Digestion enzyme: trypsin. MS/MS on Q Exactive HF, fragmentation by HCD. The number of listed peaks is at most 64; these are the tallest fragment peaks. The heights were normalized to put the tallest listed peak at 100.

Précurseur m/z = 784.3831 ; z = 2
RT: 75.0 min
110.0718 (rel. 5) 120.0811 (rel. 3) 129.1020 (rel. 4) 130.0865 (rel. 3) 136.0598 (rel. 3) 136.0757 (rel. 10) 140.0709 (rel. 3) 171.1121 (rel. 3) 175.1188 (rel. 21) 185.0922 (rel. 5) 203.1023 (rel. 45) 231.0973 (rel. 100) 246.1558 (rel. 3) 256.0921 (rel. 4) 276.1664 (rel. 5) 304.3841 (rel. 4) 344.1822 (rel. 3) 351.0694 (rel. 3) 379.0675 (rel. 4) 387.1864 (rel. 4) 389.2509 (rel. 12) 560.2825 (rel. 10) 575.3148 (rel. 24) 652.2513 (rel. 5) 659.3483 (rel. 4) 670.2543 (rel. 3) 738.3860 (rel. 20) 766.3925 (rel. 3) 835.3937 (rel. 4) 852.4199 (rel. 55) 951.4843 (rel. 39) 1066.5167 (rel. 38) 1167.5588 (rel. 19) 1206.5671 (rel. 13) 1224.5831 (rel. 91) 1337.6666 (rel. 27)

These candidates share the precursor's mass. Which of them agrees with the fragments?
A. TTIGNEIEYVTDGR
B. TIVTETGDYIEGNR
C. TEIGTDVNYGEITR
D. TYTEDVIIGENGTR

Answer: C
Matched b and y ions stand at 2 for A, 1 for B, 12 for C and 2 for D.

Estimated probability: 99%
Labelled peaks:
Imm-Y: 136.0757
internal-IG: 171.1121
y_1: 175.1188
a_2: 203.1023
b_2: 231.0973
y_2: 276.1664
b_3: 344.1822
internal-IGTD: 387.1864
y_3: 389.2509
y_5: 575.3148
y_7-NH3: 835.3937
y_7: 852.4199
y_8: 951.4843
y_9: 1066.5167
y_10: 1167.5588
y_11-H2O: 1206.5671
y_11: 1224.5831
y_12: 1337.6666